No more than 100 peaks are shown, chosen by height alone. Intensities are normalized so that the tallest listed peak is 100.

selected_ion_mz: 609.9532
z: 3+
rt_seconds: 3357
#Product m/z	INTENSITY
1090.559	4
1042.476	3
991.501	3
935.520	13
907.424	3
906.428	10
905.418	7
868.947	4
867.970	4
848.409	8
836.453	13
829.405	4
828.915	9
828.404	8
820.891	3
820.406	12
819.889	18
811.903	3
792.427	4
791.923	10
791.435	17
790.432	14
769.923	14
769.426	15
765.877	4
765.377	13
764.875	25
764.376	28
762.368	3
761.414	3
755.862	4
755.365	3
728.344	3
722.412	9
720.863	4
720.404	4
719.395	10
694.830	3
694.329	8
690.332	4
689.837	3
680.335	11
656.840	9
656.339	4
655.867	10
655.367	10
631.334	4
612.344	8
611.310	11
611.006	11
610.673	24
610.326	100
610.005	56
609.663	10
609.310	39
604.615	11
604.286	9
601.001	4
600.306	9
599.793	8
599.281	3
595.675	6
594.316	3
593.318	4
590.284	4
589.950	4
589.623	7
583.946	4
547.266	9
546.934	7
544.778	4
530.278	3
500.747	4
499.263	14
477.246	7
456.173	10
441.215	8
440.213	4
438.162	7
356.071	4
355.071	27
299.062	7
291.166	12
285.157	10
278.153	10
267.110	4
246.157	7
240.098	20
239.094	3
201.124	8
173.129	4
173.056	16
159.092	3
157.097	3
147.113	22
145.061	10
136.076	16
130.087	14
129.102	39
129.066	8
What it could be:
1. [Carbamyl]-EQSELRHGPFYYMK (prob. 99%)
Modifications: carbamylation on the N-terminus | Formula: C82H118N22O24S | Calculated mass: 1826.8410 Da | Precursor mass error: -1.8 ppm | Share of listed intensity explained: 28% | Neutral mass: 1826.838 Da | Residues the ladder does not order: P9-F10
What each peak is:
- 129.102: y1-H2O
- 764.376: y12^2+
- 764.875: y12^2+ 13C
- 147.113: y1
- 819.889: y13-NH3^2+
- 136.076: immonium Y
- 173.056: b1
- 130.087: y1-NH3
- 765.377: y12^2+ 13C2
- 145.061: a1
- 278.153: y2
- 604.286: y4
- 694.329: b11^2+
- 441.215: y3
- 828.404: y13^2+
- 848.409: y6
- 599.793: y9^2+
- 905.418: y7
- 656.339: y10^2+
- 765.877: y12^2+ 13C3
- 755.862: y12-NH3^2+
- 720.863: y11^2+
- 1042.476: y8
- 694.830: b11^2+ 13C
- 755.365: y12-H2O^2+

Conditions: organism=Homo sapiens. Experimental condition: strain: U2OS; treatment: hydroxyurea; time: 2 h; extract: His10-SUMO-2 conjugate purification (denaturing). Enzyme: trypsin. Fragmented using HCD.